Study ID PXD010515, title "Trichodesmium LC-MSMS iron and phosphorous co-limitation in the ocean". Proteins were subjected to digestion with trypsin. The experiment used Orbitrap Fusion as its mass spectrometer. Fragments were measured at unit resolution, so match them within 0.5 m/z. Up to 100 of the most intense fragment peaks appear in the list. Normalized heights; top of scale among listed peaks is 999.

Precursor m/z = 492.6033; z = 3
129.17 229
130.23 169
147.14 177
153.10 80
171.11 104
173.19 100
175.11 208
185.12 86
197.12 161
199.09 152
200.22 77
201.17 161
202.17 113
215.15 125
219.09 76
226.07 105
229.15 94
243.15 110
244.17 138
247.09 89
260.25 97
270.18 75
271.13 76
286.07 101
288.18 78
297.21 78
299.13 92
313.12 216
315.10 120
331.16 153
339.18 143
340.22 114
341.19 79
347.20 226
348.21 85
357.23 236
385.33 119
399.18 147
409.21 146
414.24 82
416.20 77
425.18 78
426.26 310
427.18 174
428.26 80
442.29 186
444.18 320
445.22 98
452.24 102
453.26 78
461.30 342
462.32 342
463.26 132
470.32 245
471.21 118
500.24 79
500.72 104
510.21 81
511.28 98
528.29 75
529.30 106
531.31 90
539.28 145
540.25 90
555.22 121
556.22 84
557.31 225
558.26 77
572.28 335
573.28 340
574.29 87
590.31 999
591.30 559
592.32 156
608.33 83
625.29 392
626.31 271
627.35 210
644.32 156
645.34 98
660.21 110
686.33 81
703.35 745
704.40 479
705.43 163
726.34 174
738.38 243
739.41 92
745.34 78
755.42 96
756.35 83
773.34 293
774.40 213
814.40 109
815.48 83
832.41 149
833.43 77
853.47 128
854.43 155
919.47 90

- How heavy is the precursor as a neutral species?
  That works out to 1474.788 Da: (m/z − 1.00728) × 3.

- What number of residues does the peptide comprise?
  13 residues.

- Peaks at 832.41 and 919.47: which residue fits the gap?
  The gap amounts to 87.06; the matching residue is serine (S) at residue mass 87.03.

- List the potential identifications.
  - KVEISSELENSLK (prob. 0.99)

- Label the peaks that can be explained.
  147.14: y1
243.15: y2-NH3
260.25: y2
339.18: b3-H2O
347.20: y3
357.23: b3
452.24: b4-H2O
461.30: y4
470.32: b4
539.28: b5-H2O
557.31: b5
558.26: b5 iso1
572.28: y5-H2O
573.28: y5-NH3
574.29: y5-NH3 iso1
590.31: y5
625.29: y11(2+)
644.32: b6
703.35: y6
755.42: b7-H2O
773.34: b7
832.41: y7
833.43: y7 iso1
919.47: y8